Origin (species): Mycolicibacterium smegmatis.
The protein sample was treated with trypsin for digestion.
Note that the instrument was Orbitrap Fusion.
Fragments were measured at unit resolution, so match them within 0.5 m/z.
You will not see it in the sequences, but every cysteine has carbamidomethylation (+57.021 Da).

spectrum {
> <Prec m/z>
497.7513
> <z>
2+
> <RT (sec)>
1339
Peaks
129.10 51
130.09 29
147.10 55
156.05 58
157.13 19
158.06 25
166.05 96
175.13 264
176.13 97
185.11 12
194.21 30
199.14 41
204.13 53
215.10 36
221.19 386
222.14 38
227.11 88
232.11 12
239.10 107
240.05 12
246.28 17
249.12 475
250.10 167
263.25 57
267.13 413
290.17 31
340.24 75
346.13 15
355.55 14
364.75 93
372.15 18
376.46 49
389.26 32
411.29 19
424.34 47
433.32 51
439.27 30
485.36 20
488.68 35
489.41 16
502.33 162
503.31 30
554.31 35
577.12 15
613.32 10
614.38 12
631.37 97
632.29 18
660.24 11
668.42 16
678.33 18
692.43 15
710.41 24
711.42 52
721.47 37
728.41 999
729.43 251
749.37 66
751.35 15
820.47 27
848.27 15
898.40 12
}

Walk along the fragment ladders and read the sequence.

The precursor m/z of 497.7513 at charge 2+ translates to a neutral mass of 993.488 Da.

y ladder, read from the C-terminal end, beginning with water plus a proton (19.018):
y1 175.13: +156.11 = R
y2 290.17: +115.04 = D
y3 389.26: +99.09 = V
y4 502.33: +113.07 = L/I
y5 631.37: +129.04 = E
y6 728.41: +97.04 = P
Spacing between the final y ion and MH+: 266.09 = a gap, perhaps E + H

The b series goes from the N-terminus, and its starting value is a proton (1.007):
b2 267.13: +266.12 = a gap, perhaps E + H
b? 820.47: +553.34 = a stretch that the mass alone does not identify
What remains between the final b ion and the whole peptide (MH+, less water)? 156.01 = R

The steps fix {266.12}PELVDR, where a mass stands for residues that they leave open. Read L as L or I.

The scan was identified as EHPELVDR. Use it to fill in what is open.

266.12: EH, 266.102 by calculation
The peptide's calculated mass is 993.488 Da.

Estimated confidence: confident
Ion assignments:
y6: 728.41
b2-H2O: 249.12
b2: 267.13
y1: 175.13
y6 isotope: 729.43
y4: 502.33
a2: 239.10
y5: 631.37
y6 2+: 364.75
y6-NH3: 711.42
y7 2+: 433.32
y3: 389.26
y2: 290.17
y4 isotope: 503.31
b7: 820.47
y1-NH3: 158.06
y6-H2O: 710.41
y5 isotope: 632.29